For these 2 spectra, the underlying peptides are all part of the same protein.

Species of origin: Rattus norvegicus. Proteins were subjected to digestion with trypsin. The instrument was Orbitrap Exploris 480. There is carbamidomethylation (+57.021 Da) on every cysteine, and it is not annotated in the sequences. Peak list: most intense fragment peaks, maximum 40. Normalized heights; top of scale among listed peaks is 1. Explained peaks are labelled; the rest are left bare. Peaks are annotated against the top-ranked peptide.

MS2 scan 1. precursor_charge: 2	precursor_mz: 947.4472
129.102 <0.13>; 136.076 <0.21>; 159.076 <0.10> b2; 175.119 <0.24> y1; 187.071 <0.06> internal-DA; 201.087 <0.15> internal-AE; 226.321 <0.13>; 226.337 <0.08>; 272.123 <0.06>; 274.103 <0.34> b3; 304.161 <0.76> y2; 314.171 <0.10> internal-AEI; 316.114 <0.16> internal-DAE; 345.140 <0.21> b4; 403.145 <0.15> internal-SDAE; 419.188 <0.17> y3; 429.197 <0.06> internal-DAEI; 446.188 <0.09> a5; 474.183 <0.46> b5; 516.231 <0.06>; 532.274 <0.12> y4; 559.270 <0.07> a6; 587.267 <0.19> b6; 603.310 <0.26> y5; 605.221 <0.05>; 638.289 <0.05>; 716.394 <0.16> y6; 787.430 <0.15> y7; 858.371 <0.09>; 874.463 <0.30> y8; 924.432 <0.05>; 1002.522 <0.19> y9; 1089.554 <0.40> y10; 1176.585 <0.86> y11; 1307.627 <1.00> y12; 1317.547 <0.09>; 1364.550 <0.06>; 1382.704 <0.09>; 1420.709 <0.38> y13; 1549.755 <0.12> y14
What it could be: {"ASDAEIMSSQSALALDER": "99%"}

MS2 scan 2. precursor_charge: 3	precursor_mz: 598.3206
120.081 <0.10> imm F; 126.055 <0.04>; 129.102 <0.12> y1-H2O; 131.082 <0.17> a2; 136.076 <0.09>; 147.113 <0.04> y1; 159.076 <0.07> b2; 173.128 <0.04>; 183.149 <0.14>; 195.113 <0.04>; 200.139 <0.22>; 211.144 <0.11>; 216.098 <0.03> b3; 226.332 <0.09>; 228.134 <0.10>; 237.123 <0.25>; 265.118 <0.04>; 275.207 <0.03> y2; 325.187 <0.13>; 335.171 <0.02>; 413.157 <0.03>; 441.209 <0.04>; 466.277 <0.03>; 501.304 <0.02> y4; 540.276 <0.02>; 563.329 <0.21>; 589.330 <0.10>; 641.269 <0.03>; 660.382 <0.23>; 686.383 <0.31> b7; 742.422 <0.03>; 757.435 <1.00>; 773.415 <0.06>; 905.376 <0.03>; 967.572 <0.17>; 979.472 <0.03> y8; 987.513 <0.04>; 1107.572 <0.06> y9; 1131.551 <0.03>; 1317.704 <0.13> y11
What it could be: {"SAGFIPIKEDFSPEKK": "99%"}
Probable second peptide in the scan: NLPLPPPPPPR [z=2] - 228.134 -> b2, 325.187 -> b3, 466.277 -> y4, 563.329 -> y5, 660.382 -> y6, 757.435 -> y7, 967.572 -> y9

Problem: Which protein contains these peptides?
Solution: Microtubule-associated protein 1B (Map1b, P15205).